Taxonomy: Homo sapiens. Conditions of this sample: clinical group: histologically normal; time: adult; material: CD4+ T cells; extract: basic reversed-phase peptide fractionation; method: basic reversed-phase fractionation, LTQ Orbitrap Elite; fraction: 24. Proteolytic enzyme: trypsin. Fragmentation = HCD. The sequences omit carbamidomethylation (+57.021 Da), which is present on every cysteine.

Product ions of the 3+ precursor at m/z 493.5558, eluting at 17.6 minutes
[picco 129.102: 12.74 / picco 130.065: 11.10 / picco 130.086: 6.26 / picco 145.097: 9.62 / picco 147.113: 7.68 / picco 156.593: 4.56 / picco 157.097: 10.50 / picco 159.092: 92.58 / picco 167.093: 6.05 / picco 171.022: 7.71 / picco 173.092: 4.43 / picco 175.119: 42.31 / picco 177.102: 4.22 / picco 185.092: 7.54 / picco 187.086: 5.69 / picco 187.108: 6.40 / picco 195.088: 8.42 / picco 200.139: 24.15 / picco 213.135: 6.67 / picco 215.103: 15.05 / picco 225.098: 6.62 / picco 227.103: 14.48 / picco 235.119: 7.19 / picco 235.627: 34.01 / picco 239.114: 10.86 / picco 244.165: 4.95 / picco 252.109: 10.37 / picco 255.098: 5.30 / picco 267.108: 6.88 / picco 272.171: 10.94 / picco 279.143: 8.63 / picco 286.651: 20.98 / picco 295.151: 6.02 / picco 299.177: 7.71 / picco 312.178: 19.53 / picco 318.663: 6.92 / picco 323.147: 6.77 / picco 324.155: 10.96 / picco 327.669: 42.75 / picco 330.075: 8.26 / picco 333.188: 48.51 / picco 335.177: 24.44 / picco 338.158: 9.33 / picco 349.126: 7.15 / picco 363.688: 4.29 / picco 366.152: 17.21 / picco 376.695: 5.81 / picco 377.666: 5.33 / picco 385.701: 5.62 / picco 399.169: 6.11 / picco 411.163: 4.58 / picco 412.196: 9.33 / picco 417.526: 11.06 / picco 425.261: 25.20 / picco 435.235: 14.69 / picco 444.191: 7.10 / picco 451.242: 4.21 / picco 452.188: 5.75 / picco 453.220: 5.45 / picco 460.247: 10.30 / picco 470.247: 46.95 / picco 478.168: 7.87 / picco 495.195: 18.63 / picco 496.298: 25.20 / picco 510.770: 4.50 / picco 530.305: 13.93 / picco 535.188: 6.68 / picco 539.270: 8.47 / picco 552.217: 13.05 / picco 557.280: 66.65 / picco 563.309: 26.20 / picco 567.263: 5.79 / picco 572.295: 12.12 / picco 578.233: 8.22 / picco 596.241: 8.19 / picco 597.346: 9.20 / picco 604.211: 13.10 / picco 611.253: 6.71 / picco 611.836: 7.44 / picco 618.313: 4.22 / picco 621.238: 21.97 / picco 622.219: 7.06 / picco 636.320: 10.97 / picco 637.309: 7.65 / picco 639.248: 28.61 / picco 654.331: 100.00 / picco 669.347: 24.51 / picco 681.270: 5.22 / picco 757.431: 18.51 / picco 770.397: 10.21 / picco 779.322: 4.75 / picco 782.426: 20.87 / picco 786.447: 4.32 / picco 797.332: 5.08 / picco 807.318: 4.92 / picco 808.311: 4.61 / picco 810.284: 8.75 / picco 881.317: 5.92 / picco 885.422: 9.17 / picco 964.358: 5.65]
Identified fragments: {"int PS-CO": 157.097, "imm W": 159.092, "int HG-CO": 167.093, "y1": 175.119, "int PS": 185.092, "int HG": 195.088, "int SH": 225.098, "y4(2+)": 235.627, "int HE-CO": 239.114, "int NH": 252.109, "int HE": 267.108, "y5(2+)": 279.143, "y6-H2O(2+)": 318.663, "y6(2+)": 327.669, "y3": 333.188, "a3": 338.158, "b3-NH3": 349.126, "b3": 366.152, "int HEGS": 411.163, "y7-NH3(2+)": 412.196, "y11(3+)": 417.526, "y4-NH3": 453.220, "y4": 470.247, "b4-NH3": 478.168, "b4": 495.195, "b5-NH3": 535.188, "y5-H2O": 539.270, "b5": 552.217, "y5": 557.280, "a6": 611.253, "b6-H2O": 621.238, "b6-NH3": 622.219, "y6-H2O": 636.320, "y6-NH3": 637.309, "b6": 639.248, "y6": 654.331, "b7-H2O": 807.318}
Interpretation: [Carbamyl]-ANHEGSWPSHGTR [0.99]
Modified residues: carbamylation on the N-terminus
Molecular formula: C61H87N23O21
Error: +0.6 ppm
Bond coverage: 10 of 12
Order not fixed by the main ion series: A1-N2, G11-T12